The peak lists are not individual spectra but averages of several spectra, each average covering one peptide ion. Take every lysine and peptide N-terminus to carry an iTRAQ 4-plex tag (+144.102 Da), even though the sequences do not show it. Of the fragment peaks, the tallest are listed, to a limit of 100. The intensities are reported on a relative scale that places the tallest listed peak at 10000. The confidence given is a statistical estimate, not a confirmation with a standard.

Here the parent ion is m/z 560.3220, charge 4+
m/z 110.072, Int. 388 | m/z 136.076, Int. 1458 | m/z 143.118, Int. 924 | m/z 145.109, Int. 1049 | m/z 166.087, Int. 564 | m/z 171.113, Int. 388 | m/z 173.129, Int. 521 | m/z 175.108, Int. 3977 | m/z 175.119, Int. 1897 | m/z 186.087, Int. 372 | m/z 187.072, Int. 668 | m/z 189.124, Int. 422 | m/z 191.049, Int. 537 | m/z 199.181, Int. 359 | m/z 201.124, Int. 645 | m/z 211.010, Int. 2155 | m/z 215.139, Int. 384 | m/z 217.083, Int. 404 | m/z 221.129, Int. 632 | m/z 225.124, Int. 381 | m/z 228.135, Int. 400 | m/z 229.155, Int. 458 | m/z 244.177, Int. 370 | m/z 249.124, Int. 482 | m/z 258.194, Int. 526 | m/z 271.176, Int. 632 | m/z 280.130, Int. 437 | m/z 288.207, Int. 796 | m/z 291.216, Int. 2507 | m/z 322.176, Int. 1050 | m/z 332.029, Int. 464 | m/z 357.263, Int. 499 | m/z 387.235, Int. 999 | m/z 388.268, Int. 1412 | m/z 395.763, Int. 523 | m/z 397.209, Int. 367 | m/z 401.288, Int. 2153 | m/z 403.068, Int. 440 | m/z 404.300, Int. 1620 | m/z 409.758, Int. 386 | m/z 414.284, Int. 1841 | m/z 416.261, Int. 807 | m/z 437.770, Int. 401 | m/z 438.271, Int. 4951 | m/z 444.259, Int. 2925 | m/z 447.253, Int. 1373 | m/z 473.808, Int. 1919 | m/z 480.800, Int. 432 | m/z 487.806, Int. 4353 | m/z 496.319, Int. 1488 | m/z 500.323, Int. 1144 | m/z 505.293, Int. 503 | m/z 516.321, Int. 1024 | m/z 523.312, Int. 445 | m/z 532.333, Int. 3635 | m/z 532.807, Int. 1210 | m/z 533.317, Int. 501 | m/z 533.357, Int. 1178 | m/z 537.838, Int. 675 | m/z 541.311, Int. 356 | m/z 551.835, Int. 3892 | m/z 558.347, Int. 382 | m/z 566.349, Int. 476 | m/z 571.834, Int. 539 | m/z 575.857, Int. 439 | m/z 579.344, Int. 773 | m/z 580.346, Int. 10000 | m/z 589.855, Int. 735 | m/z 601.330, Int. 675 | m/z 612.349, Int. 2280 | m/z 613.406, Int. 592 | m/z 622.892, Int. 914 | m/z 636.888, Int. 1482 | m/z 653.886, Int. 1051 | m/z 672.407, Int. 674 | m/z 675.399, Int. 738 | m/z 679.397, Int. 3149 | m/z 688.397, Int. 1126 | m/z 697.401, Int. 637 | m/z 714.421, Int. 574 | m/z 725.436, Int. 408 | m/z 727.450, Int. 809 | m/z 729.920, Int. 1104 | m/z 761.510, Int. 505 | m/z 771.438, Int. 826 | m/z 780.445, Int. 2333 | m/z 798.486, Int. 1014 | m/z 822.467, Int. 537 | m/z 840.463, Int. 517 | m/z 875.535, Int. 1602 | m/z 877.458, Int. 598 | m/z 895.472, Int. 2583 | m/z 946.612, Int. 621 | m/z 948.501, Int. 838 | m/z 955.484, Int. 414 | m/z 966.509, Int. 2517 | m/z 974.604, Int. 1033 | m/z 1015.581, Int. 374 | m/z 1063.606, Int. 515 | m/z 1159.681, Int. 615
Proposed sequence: HRPIGIGVQGLADTFMLLR (high)
Mods: only the fixed ones; Elemental formula: C98[13C]3H168N29[15N]O25S; Backbone bonds with an ion: 14 of 18; Stretches of unproven order: H1-R2, P3-I6
What each peak is: 110.072 Imm-H | 143.118 internal IG-CO | 145.109 whole tag | 171.113 internal IG | 175.119 y1 | 186.087 internal QG | 187.072 internal AD | 217.083 internal DT | 221.129 internal TF-CO | 228.135 internal VQ | 249.124 internal TF | 271.176 y2-NH3 | 288.207 y2 | 387.235 b10^3+ | 401.288 y3 | 409.758 b6^2+ | 438.271 b2 | 487.806 b8^2+ | 505.293 internal FMLL | 532.333 y4 | 551.835 b9^2+ | 571.834 b10-NH3^2+ | 580.346 b10^2+ | 636.888 b11^2+ | 672.407 b12^2+ | 679.397 y5 | 688.397 b5-NH3 | 729.920 b13^2+ | 771.438 b14-H2O^2+ | 780.445 y6 | 875.535 b7 | 877.458 y7-H2O | 895.472 y7 | 946.612 a8 | 948.501 y8-H2O | 966.509 y8 | 974.604 b8 | 1159.681 b10

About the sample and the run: The sample under study is from Plasmodium falciparum. Spectra were acquired by HCD fragmentation.